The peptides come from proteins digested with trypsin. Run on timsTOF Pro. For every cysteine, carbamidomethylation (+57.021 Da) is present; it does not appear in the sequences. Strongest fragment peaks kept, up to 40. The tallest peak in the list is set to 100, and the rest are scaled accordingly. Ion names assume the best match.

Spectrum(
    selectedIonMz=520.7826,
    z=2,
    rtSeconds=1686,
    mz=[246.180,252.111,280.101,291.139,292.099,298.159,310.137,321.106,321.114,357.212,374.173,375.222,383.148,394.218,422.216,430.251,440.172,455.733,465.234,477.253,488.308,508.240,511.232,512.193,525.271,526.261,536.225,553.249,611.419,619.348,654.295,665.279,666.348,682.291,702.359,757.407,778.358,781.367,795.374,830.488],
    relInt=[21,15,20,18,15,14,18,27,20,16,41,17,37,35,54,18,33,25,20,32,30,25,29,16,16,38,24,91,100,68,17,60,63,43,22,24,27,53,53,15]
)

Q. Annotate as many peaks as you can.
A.
246.180,y2
357.212,y3-H2O
374.173,internal MIE
375.222,y3
383.148,internal NHM
394.218,a4
422.216,b4
440.172,internal GNHM
455.733,y8-NH3²⁺
488.308,y4
511.232,internal HMIE
536.225,b5-NH3
553.249,b5
619.348,y5
666.348,b6
778.358,b7-NH3
795.374,b7

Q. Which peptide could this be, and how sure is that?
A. LGNHMIEVK
How sure: strong, 95%
Runners-up: none in contention

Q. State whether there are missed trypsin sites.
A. Zero.

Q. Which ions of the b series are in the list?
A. b4, b5, b6 and b7.